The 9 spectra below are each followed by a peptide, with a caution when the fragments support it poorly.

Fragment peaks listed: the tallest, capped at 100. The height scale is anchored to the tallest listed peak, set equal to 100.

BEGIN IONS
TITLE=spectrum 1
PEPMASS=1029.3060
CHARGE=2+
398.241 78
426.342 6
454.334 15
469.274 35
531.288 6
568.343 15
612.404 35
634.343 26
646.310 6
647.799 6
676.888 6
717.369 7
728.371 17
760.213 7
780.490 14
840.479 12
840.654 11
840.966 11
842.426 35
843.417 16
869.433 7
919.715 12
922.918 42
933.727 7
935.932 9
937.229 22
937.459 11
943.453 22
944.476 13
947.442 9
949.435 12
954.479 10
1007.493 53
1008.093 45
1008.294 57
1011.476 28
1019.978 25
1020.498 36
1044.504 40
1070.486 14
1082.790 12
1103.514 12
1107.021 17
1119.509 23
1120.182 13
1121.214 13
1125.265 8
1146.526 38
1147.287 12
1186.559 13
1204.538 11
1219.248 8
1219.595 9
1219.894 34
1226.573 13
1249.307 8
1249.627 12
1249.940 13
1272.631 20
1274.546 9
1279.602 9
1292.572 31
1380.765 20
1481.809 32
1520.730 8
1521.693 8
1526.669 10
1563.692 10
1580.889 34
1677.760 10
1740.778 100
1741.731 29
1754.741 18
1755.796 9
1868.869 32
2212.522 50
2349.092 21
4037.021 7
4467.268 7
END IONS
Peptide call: no peptide assigned

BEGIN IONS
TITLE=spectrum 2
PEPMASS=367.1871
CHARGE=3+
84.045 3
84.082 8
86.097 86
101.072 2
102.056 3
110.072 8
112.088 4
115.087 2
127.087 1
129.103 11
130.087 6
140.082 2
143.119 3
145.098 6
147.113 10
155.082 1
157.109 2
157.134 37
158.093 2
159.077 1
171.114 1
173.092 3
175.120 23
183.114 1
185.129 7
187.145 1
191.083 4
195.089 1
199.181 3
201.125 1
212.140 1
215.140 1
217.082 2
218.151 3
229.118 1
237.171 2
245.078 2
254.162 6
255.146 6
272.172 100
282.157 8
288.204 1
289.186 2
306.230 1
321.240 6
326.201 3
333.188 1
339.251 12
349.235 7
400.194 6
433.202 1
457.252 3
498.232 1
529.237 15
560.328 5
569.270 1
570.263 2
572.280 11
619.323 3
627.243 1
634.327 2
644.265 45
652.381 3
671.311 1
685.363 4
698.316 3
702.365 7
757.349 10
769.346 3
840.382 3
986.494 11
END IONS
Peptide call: unknown

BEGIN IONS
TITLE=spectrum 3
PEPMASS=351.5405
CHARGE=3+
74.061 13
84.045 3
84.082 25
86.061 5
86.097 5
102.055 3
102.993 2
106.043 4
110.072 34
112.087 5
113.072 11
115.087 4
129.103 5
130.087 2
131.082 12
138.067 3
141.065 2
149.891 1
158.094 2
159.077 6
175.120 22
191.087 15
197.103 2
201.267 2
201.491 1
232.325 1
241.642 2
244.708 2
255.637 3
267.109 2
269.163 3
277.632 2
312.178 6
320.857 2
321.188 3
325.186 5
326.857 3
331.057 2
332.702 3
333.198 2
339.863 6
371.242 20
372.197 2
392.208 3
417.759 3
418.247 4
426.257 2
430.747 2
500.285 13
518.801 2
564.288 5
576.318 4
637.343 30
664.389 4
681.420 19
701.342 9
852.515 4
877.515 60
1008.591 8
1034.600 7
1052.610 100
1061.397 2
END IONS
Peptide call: GTGRPGRPVR
P(correct): 0.60
Fragment ions:
74.06: imm T
112.09: imm R-NH3
131.08: a2
141.07: b2-H2O
158.09: y1-NH3
159.08: b2
175.12: y1
332.70: y6-NH3++
371.24: y3
372.20: b4
430.75: b9-H2O++
664.39: y6-NH3
681.42: y6
877.52: y8-NH3
1052.61: precursor

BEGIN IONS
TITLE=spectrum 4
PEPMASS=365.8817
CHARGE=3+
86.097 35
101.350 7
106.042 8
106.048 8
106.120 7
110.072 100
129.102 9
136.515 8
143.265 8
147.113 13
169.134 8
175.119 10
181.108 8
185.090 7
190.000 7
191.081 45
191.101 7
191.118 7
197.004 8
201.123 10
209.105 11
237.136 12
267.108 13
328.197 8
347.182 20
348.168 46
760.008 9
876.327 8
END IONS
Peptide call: unknown

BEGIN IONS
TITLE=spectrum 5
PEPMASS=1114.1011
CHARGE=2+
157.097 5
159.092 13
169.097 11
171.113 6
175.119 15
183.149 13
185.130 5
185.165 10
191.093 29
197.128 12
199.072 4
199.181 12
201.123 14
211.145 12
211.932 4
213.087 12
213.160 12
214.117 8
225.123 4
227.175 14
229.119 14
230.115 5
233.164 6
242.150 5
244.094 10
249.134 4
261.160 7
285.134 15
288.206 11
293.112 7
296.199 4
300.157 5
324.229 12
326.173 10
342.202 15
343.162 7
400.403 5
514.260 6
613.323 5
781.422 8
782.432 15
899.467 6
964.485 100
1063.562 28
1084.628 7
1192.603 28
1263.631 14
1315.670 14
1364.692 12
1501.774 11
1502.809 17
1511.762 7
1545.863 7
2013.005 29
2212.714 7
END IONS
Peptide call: no reliable match

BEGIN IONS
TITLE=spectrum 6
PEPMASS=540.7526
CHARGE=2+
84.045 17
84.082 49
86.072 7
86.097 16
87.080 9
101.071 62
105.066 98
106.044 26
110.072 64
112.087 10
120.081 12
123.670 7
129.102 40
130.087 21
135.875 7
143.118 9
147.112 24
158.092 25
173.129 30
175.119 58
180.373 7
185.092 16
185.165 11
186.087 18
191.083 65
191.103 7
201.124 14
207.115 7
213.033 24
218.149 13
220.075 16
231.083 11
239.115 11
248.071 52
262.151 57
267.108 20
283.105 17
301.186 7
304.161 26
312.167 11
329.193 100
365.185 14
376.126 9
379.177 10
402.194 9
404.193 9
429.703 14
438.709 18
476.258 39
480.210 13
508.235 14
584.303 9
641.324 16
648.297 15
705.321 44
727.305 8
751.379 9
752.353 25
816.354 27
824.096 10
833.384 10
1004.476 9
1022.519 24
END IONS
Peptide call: unassigned

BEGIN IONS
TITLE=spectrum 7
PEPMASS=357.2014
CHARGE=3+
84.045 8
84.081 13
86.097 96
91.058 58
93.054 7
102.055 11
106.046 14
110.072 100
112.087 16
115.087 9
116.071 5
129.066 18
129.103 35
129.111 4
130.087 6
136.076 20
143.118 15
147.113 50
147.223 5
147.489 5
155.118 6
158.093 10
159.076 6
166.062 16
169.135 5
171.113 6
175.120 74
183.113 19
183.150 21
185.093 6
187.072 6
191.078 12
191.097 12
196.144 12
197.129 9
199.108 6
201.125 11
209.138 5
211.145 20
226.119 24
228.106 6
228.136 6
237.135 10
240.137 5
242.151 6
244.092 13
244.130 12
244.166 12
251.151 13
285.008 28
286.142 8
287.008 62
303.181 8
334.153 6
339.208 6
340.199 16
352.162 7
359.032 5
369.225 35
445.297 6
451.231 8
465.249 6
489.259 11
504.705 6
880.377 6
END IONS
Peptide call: unassigned

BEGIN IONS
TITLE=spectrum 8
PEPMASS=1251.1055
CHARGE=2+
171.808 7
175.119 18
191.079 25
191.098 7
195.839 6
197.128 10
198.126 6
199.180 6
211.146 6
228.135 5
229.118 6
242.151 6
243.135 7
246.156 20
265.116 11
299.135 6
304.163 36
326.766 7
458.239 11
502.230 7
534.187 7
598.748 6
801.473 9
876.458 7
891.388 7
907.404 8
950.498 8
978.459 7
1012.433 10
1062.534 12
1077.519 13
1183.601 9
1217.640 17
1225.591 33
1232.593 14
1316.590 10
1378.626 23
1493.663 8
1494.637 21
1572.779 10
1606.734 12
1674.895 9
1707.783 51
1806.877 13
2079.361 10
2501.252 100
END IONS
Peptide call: FVDPVDQQAYLYTQFEVPDAR
P(correct): 0.90
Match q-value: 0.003
Fragment ions:
175.12: y1
246.16: y2
458.24: y4
1062.53: y9
1225.59: y10
1572.78: y13
Likely interfering peptide: YTITGGTVTLDGEDVLEMSVDER, 2+, precursor 1250.59. Ions: y2 304.16, y8 978.46, y12 1378.63, y14 1606.73, y15 1707.78

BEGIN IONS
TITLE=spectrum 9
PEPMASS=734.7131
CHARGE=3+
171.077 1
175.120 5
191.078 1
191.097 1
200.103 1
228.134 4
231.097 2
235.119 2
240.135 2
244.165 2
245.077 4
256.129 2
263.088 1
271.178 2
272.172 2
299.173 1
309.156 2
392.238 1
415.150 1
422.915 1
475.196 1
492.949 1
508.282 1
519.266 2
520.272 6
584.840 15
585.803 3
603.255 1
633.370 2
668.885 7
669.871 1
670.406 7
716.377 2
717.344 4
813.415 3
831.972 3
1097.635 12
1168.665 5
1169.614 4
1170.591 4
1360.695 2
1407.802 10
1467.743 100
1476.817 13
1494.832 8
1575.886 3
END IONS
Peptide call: no peptide assigned

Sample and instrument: Origin (species): Streptomyces rimosus subsp. rimosus. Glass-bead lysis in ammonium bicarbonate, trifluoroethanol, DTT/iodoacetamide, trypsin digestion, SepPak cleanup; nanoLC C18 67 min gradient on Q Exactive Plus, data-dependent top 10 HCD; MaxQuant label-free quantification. Protease used: trypsin. Peaks come from MaxQuant's processed lists, in which most multiply charged fragments are given as 1+.